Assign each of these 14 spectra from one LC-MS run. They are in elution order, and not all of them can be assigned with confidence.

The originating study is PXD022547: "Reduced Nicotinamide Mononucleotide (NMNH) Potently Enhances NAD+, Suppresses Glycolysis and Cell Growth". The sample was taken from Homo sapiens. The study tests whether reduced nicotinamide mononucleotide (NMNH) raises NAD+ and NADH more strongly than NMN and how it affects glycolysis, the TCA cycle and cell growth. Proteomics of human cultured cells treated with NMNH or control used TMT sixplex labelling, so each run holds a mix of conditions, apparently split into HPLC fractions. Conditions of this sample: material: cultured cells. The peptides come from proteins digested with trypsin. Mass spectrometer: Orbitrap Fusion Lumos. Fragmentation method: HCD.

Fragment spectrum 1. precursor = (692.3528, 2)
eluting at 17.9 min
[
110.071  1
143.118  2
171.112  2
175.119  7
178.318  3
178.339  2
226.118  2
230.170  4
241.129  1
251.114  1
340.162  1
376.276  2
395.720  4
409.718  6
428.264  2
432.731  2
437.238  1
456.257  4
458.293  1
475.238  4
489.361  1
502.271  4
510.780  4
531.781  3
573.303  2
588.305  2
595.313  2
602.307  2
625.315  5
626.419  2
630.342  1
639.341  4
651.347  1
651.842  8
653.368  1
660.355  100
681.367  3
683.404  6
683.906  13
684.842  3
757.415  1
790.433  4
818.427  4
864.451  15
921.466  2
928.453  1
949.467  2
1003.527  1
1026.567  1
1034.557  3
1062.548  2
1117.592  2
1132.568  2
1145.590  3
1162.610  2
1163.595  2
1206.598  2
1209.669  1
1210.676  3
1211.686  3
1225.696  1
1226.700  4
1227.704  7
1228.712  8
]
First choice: VAERPQHMLM(ox)R
Estimated probability: 75%
Not ruled out: nothing close
Assignments:
* 110.071 = H immonium
* 143.118 = a2
* 171.112 = b2
* 175.119 = y1
* 409.718 = b7++
* 428.264 = a4
* 456.257 = b4
* 475.238 = b8++
* 531.781 = b9++
* 639.341 = y5-CH4SO
* 660.355 = prec-CH4SO++
* 681.367 = b6
* 790.433 = a7
* 818.427 = b7
* 864.451 = y7-CH4SO
* 928.453 = y7
* 949.467 = b8
* 1034.557 = a9
* 1062.548 = b9
* 1145.590 = b10-CH4SO

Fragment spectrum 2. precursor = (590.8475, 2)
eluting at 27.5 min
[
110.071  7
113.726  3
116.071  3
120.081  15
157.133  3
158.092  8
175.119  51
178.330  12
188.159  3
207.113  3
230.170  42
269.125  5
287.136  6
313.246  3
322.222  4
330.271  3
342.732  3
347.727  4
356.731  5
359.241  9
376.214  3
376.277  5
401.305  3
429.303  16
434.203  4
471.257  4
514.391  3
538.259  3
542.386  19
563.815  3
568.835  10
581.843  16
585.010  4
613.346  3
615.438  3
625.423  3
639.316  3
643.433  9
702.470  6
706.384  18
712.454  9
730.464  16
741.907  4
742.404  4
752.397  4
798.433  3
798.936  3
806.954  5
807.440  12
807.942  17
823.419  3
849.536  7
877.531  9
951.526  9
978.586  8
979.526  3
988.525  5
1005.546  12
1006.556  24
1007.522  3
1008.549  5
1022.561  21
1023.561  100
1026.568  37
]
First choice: (tmt)-KALTSFER
Estimated probability: 50%
Not ruled out: K(tmt)ALTSFER (45%)
Too few site-determining ions to place the modification firmly.
Assignments (best match):
* 120.081 = F immonium
* 158.092 = y1-NH3
* 175.119 = y1
* 230.170 = cleaved tag
* 287.136 = y2-NH3
* 322.222 = b4++
* 330.271 = a1
* 356.731 = b5-H2O++
* 401.305 = a2
* 429.303 = b2
* 434.203 = y3-NH3
* 514.391 = a3
* 538.259 = y4
* 542.386 = b3
* 581.843 = prec-H2O++
* 615.438 = a4
* 625.423 = b4-H2O
* 639.316 = y5
* 643.433 = b4
* 702.470 = a5
* 712.454 = b5-H2O
* 730.464 = b5
* 752.397 = y6
* 823.419 = y7
* 849.536 = a6
* 877.531 = b6

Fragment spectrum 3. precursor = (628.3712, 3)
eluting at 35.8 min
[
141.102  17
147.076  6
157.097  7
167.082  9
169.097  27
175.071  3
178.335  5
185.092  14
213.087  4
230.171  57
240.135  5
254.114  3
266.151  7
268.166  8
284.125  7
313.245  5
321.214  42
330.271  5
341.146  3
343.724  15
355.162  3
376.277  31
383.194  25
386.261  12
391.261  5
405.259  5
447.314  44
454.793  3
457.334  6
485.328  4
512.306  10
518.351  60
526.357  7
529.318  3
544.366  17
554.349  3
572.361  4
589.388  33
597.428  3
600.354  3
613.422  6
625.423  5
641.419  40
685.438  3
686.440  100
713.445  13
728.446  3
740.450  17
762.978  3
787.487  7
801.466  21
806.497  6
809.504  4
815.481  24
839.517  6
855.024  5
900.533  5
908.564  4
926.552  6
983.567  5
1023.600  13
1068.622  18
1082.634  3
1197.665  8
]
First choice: SSPSVK(tmt)PAVDPAAAK(tmt)
Estimated probability: 99%
Not ruled out: nothing close
Molecular formula: C78[13C]8H145N19[15N]2O25; Intensity explained: 80%; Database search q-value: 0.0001
Assignments:
* 141.102 = PA-CO internal
* 147.076 = a2
* 157.097 = SP-CO internal
* 167.082 = SP-H2O internal
* 169.097 = PA internal
* 175.071 = b2
* 185.092 = SP internal
* 213.087 = DP internal
* 230.171 = cleaved tag
* 240.135 = PAA internal
* 254.114 = b3-H2O
* 268.166 = PAV internal
* 284.125 = DPA internal
* 341.146 = b4-H2O
* 343.724 = y5++
* 355.162 = DPAA internal
* 376.277 = y1
* 383.194 = PAVD internal
* 447.314 = y2
* 457.334 = VK(tmt) internal
* 518.351 = y3
* 526.357 = K(tmt)PA internal
* 544.366 = SVK(tmt) internal
* 572.361 = y4-NH3
* 589.388 = y4
* 625.423 = VK(tmt)PA internal
* 641.419 = PSVK(tmt) internal
* 686.440 = y5
* 713.445 = y10++
* 762.978 = y11++
* 787.487 = a6
* 801.466 = y6
* 806.497 = y12++
* 809.504 = PSVK(tmt)PA internal
* 815.481 = b6
* 855.024 = y13++
* 900.533 = y7
* 983.567 = b8
* 1068.622 = y9
* 1082.634 = b9
* 1197.665 = b10

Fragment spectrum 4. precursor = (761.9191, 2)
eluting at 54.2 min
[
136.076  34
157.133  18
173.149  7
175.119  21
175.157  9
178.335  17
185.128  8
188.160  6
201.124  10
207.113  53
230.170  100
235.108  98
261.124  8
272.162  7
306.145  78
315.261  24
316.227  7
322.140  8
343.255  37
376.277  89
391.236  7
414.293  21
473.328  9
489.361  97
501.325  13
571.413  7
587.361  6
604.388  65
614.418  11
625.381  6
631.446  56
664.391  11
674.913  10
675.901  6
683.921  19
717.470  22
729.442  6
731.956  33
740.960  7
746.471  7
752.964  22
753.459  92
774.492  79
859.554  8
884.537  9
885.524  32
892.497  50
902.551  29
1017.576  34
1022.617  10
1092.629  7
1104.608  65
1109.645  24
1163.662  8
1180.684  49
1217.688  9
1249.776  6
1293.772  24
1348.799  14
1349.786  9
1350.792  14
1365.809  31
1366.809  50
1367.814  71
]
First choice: YAALSDQGLDIK(tmt)
Estimated probability: 99%
Not ruled out: nothing close
Molecular formula: C65[13C]4H112N15[15N]O22; Intensity explained: 52%; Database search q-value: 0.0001
Assignments:
* 136.076 = Y immonium
* 157.133 = AL-CO internal
* 185.128 = AL internal
* 201.124 = LS internal
* 207.113 = a2
* 230.170 = cleaved tag
* 235.108 = b2
* 272.162 = ALS internal
* 306.145 = b3
* 376.277 = y1
* 489.361 = y2
* 587.361 = y3-NH3
* 604.388 = y3
* 717.470 = y4
* 774.492 = y5
* 884.537 = y6-H2O
* 885.524 = y6-NH3
* 902.551 = y6
* 1017.576 = y7
* 1104.608 = y8
* 1217.688 = y9

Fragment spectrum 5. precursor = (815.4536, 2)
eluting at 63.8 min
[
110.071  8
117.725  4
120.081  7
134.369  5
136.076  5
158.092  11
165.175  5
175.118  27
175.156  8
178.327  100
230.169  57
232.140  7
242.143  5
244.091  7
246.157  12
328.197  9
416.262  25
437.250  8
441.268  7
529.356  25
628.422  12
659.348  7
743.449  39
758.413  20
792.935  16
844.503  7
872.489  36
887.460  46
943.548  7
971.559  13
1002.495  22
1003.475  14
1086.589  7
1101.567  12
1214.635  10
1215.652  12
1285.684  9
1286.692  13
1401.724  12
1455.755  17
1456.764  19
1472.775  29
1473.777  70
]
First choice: (tmt)-VK(lac)VDEVGGEALGR
Estimated probability: 75%
Not ruled out: nothing close
Assignments:
* 158.092 = y1-NH3
* 175.118 = y1
* 230.169 = cleaved tag
* 232.140 = y2
* 244.091 = GGE internal
* 328.197 = y3-NH3
* 416.262 = y4
* 529.356 = b2
* 628.422 = b3
* 659.348 = y7
* 743.449 = b4
* 758.413 = y8
* 872.489 = b5
* 887.460 = y9
* 971.559 = b6
* 1002.495 = y10
* 1101.567 = y11
* 1214.635 = b9
* 1285.684 = b10
* 1286.692 = b10 iso1

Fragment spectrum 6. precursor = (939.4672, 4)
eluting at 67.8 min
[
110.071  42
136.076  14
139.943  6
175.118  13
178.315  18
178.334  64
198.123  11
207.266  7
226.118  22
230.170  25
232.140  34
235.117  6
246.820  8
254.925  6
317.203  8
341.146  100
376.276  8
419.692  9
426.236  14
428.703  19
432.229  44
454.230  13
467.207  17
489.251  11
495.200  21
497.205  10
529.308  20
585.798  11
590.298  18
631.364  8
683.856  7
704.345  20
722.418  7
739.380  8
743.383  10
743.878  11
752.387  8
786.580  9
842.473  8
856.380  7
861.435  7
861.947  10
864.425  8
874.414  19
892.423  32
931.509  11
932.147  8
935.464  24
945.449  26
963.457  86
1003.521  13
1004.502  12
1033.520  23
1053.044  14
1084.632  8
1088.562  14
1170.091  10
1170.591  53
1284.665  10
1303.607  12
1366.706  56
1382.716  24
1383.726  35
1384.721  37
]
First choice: (tmt)-SN(deam)GTNTSAPQDIYAVNGIAFHPVHGTLATVGSDGR
Estimated probability: 98%
Not ruled out: nothing close
Molecular formula: C159[13C]4H253N46[15N]O55; Intensity explained: 66%; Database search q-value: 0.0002
Assignments:
* 110.071 = H immonium
* 136.076 = Y immonium
* 175.118 = y1
* 198.123 = PQ-CO internal
* 226.118 = PQ internal
* 230.170 = cleaved tag
* 232.140 = y2
* 235.117 = HP internal
* 317.203 = b1
* 341.146 = PQD internal
* 432.229 = b2
* 454.230 = PQDI internal
* 489.251 = b3
* 585.798 = y12++
* 590.298 = b4
* 683.856 = y14++
* 704.345 = b5
* 743.383 = y15-H2O++
* 743.878 = y15-NH3++
* 752.387 = y15++
* 861.435 = y17++
* 864.425 = a7
* 874.414 = b7-H2O
* 892.423 = b7
* 935.464 = a8
* 945.449 = b8-H2O
* 963.457 = b8
* 1003.521 = y20++
* 1033.520 = y11
* 1053.044 = y21++
* 1088.562 = y22++
* 1170.091 = y23++
* 1170.591 = y12
* 1303.607 = b11
* 1366.706 = y14

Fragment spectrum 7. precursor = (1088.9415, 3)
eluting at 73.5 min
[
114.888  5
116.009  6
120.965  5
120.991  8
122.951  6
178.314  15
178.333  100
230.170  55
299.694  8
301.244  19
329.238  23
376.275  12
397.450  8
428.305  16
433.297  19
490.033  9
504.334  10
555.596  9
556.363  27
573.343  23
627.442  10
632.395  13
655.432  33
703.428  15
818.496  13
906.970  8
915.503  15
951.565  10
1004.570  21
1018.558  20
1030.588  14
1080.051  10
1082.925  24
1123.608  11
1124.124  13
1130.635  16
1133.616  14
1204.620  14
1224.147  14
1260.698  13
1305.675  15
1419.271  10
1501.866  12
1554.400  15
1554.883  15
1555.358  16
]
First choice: (tmt)-VVQVYADTQEINLK(tmt)ADSEVAQAGK(tmt) at M+1
Estimated probability: 99%
Not ruled out: nothing close
Molecular formula: C135[13C]12H242N33[15N]3O46; Intensity explained: 53%; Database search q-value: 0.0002
Assignments:
* 230.170 = cleaved tag
* 301.244 = a1
* 329.238 = b1
* 376.275 = y1
* 428.305 = b2
* 433.297 = y2
* 504.334 = y3
* 556.363 = b3
* 627.442 = a4
* 632.395 = y4
* 655.432 = b4
* 703.428 = y5
* 818.496 = b5
* 951.565 = y14++
* 1004.570 = b7
* 1018.558 = y8
* 1030.588 = b14++
* 1082.925 = prec-NH3+++
* 1123.608 = b16++
* 1130.635 = y17++
* 1133.616 = y9
* 1204.620 = y10

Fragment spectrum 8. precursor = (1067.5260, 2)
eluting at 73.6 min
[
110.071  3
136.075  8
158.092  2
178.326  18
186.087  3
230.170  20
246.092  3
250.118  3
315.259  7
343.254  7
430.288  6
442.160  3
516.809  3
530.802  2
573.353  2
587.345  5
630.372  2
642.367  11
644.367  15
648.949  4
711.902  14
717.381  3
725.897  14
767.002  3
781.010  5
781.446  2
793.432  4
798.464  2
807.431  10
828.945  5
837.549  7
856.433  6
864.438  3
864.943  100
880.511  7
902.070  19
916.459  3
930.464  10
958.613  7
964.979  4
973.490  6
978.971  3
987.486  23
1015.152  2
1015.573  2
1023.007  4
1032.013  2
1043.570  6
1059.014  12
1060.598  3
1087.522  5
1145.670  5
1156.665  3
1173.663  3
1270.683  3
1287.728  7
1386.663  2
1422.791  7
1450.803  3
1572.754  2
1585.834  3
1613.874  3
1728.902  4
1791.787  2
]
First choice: (tmt)-ISPDRVYINYYDMNAA
Estimated probability: 99%
Not ruled out: nothing close
Molecular formula: C93[13C]4H145N22[15N]O29S; Intensity explained: 68%; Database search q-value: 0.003; Termini: one end was not made by the enzyme
Assignments:
* 136.075 = Y immonium
* 158.092 = NA-CO internal
* 186.087 = NA internal
* 230.170 = cleaved tag
* 246.092 = MN internal
* 315.259 = a1
* 343.254 = b1
* 430.288 = b2
* 442.160 = YYD internal
* 587.345 = b8++
* 642.367 = b4
* 644.367 = b9++
* 717.381 = b10-NH3++
* 725.897 = b10++
* 781.446 = b5-NH3
* 798.464 = b5
* 807.431 = b11++
* 856.433 = b12-NH3++
* 864.943 = b12++
* 880.511 = b6-NH3
* 930.464 = b13++
* 978.971 = b14-NH3++
* 987.486 = b14++
* 1023.007 = b15++
* 1043.570 = b7-NH3
* 1059.014 = prec-NH3++
* 1060.598 = b7
* 1156.665 = b8-NH3
* 1287.728 = b9
* 1422.791 = a10
* 1450.803 = b10
* 1791.787 = y15

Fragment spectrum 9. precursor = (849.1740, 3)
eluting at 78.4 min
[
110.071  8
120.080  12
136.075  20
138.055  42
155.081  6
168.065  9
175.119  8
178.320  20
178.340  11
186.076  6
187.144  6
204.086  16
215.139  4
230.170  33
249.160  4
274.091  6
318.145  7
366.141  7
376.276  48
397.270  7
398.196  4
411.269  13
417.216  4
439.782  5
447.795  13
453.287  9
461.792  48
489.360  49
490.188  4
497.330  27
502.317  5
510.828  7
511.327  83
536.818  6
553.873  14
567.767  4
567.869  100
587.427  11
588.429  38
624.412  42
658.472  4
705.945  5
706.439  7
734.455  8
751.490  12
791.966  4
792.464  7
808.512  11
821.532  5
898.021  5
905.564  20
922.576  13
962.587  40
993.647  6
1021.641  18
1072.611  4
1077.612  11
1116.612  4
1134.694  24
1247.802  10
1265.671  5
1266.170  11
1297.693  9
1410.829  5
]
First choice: (tmt)-K(tmt)AYTVLLYGN(deam)GPGYVLK(tmt) at M+1
Estimated probability: 90%
Not ruled out: nothing close
Molecular formula: C113[13C]12H197N22[15N]3O30; Intensity explained: 69%
Assignments:
* 136.075 = Y immonium
* 155.081 = GP internal
* 230.170 = cleaved tag
* 318.145 = PGY internal
* 376.276 = y1
* 411.269 = b3++
* 417.216 = PGYV internal
* 453.287 = y6++
* 461.792 = b4++
* 489.360 = y2
* 502.317 = b5-H2O++
* 511.327 = b5++
* 567.869 = b6++
* 587.427 = b1
* 588.429 = y3
* 624.412 = b7++
* 658.472 = b2
* 705.945 = b8++
* 734.455 = b9++
* 751.490 = y4
* 791.966 = b10++
* 792.464 = b10++ iso1
* 808.512 = y5
* 821.532 = b3
* 905.564 = y6
* 922.576 = b4
* 962.587 = y7
* 993.647 = a5
* 1021.641 = b5
* 1077.612 = y8
* 1247.802 = b7
* 1297.693 = y10

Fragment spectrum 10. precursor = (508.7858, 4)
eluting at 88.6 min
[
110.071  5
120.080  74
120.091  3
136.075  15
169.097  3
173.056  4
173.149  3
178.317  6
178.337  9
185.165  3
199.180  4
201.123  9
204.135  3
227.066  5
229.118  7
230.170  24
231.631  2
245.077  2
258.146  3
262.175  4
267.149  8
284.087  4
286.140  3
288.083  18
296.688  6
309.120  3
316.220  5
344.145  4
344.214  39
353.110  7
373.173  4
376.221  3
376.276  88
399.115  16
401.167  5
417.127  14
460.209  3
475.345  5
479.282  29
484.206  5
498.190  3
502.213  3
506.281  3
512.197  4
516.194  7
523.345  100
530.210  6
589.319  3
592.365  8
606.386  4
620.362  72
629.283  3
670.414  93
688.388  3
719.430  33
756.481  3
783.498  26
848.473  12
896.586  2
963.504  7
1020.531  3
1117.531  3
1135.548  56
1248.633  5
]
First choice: (tmt)-NYIVEDGDIIFFK(tmt) at M+1
Estimated probability: 99%
Not ruled out: nothing close
Molecular formula: C91[13C]8H149N17[15N]2O26; Intensity explained: 84%; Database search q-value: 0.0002
Assignments:
* 120.080 = F immonium
* 136.075 = Y immonium
* 173.056 = DG internal
* 201.123 = VE-CO internal
* 227.066 = ED-H2O internal
* 229.118 = VE internal
* 230.170 = cleaved tag
* 245.077 = ED internal
* 262.175 = y2++
* 286.140 = GDI internal
* 288.083 = DGD internal
* 316.220 = a1
* 344.145 = VED internal
* 344.214 = b1
* 376.221 = YIV internal
* 376.276 = y1
* 401.167 = VEDG internal
* 417.127 = EDGD internal
* 479.282 = a2
* 523.345 = y2
* 592.365 = a3
* 620.362 = b3
* 670.414 = y3
* 719.430 = b4
* 783.498 = y4
* 848.473 = b5
* 896.586 = y5
* 963.504 = b6
* 1117.531 = b8-H2O
* 1135.548 = b8
* 1248.633 = b9

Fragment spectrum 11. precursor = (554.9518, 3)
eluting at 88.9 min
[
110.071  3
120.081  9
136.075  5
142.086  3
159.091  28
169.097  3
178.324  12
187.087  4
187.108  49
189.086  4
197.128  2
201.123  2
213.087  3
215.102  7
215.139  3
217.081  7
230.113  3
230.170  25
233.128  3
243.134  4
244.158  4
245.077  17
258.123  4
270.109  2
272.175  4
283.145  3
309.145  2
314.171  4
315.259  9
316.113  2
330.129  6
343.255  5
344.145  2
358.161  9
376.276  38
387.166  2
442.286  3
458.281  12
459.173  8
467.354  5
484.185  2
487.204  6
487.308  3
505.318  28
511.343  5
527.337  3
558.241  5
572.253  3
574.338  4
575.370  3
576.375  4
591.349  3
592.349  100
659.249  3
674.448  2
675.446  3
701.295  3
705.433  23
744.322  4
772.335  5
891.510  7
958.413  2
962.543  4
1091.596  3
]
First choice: DVDEIEAWISEK(tmt)
Estimated probability: 99%
Not ruled out: nothing close
Molecular formula: C71[13C]4H116N15[15N]O26; Intensity explained: 75%; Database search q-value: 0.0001
Assignments:
* 159.091 = W immonium
* 187.108 = a2
* 189.086 = SE-CO internal
* 201.123 = IS internal
* 215.102 = b2
* 215.139 = EI-CO internal
* 217.081 = SE internal
* 230.170 = cleaved tag
* 243.134 = EI internal
* 244.158 = y2-H2O++
* 245.077 = DE internal
* 258.123 = AW internal
* 314.171 = IEA internal
* 330.129 = b3
* 344.145 = VDE internal
* 358.161 = DEI internal
* 376.276 = y1
* 387.166 = EAW internal
* 459.173 = b4
* 487.204 = DEIE internal
* 487.308 = y2-H2O
* 505.318 = y2
* 572.253 = b5
* 574.338 = y3-H2O
* 592.349 = y3
* 701.295 = b6
* 705.433 = y4
* 772.335 = b7
* 891.510 = y5
* 958.413 = b8
* 962.543 = y6
* 1091.596 = y7

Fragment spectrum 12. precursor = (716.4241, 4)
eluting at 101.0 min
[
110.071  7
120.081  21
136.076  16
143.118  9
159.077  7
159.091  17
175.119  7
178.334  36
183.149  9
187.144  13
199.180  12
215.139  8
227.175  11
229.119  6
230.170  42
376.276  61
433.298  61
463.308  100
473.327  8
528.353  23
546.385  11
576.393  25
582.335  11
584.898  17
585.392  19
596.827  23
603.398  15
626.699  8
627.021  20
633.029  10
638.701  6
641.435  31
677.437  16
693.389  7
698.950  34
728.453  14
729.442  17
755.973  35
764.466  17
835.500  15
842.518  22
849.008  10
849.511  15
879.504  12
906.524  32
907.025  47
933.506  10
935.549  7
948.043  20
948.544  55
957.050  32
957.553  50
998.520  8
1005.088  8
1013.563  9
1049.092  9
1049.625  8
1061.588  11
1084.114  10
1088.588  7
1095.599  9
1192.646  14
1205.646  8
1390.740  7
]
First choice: (tmt)-QLNLK(tmt)LLDNWDTLASTLSK(tmt) at M+2
Estimated probability: 99%
Not ruled out: nothing close
Molecular formula: C121[13C]12H221N28[15N]3O37; Intensity explained: 64%; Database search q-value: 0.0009
Assignments:
* 159.077 = AS internal
* 159.091 = W immonium
* 187.144 = TL-CO internal
* 199.180 = LL-CO internal
* 215.139 = TL internal
* 227.175 = LL internal
* 229.119 = LD internal
* 230.170 = cleaved tag
* 376.276 = y1
* 463.308 = y2
* 528.353 = b5++
* 576.393 = y3
* 584.898 = b6++
* 585.392 = NLK(tmt) internal
* 641.435 = b7++
* 677.437 = y4
* 698.950 = b8++
* 755.973 = b9++
* 764.466 = y5
* 835.500 = y6
* 849.008 = b10++
* 849.511 = b10++ iso1
* 906.524 = b11++
* 907.025 = b11++ iso1
* 948.043 = b12-H2O++
* 948.544 = b12-NH3++
* 957.050 = b12++
* 957.553 = b12++ iso1
* 1005.088 = b13-NH3++
* 1049.625 = y8
* 1084.114 = b15-NH3++

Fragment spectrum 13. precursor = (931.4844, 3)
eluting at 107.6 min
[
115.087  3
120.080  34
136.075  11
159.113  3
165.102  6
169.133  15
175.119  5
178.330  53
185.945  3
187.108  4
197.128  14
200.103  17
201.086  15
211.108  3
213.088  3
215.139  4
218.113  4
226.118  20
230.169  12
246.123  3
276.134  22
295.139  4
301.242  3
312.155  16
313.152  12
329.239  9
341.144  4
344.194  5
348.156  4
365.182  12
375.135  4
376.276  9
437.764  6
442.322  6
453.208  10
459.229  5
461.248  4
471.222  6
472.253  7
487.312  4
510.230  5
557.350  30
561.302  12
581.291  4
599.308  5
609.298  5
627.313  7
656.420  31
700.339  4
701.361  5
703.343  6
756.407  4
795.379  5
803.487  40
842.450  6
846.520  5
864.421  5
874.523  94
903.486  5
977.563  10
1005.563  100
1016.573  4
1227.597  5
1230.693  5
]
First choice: (tmt)-VIDVFAMPQSGTGVSVEAVDPVFQA
Estimated probability: 90%
Not ruled out: nothing close
Molecular formula: C123[13C]4H199N28[15N]O39S; Intensity explained: 72%; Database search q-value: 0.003; Termini: one end was not made by the enzyme
Assignments:
* 120.080 = F immonium
* 159.113 = VS-CO internal
* 169.133 = PV-CO internal
* 187.108 = VS internal
* 197.128 = PV internal
* 200.103 = y2-H2O
* 201.086 = y2-NH3
* 213.088 = DP internal
* 218.113 = y2
* 226.118 = PQ internal
* 230.169 = cleaved tag
* 276.134 = FQ internal
* 295.139 = PQS-H2O internal
* 301.242 = a1
* 312.155 = VDP internal
* 313.152 = PQS internal
* 329.239 = b1
* 344.194 = PVF internal
* 348.156 = y3-NH3
* 365.182 = y3
* 442.322 = b2
* 471.222 = PQSGT internal
* 472.253 = PVFQ internal
* 557.350 = b3
* 561.302 = y5
* 656.420 = b4
* 803.487 = b5
* 874.523 = b6
* 977.563 = a7
* 1005.563 = b7

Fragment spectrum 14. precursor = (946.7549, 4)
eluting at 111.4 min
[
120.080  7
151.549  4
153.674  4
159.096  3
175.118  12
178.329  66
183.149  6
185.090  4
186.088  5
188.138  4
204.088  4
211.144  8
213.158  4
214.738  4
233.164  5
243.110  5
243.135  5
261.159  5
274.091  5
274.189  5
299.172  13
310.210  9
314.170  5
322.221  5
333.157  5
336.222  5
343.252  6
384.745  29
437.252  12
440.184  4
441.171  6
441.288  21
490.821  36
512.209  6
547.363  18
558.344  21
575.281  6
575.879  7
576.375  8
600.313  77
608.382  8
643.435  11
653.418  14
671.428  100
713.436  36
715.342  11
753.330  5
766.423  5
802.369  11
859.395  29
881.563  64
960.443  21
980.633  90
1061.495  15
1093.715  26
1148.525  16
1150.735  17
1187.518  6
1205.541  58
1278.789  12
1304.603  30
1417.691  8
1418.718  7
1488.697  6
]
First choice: (tmt)-IQSIPLVIGQFLEAVDQNTAIVGSTTGSN(deam)YYVR
Estimated probability: 99%
Not ruled out: nothing close
Molecular formula: C167[13C]4H272N41[15N]O54; Intensity explained: 70%; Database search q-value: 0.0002
Assignments:
* 120.080 = F immonium
* 175.118 = y1
* 183.149 = IP-CO internal
* 186.088 = GQ internal
* 211.144 = IP internal
* 213.158 = LV internal
* 233.164 = FL-CO internal
* 243.110 = QN internal
* 243.135 = LE internal
* 261.159 = FL internal
* 274.189 = y2
* 299.172 = IGQ internal
* 310.210 = PLV internal
* 314.170 = LEA internal
* 333.157 = GQF internal
* 343.252 = b1
* 437.252 = y3
* 558.344 = b3
* 600.313 = y4
* 643.435 = a4
* 653.418 = b4-H2O
* 671.428 = b4
* 715.342 = y5
* 802.369 = y6
* 859.395 = y7
* 881.563 = b6
* 960.443 = y8
* 980.633 = b7
* 1061.495 = y9
* 1093.715 = b8
* 1148.525 = y10
* 1150.735 = b9
* 1187.518 = y11-H2O
* 1205.541 = y11
* 1278.789 = b10
* 1304.603 = y12
* 1417.691 = y13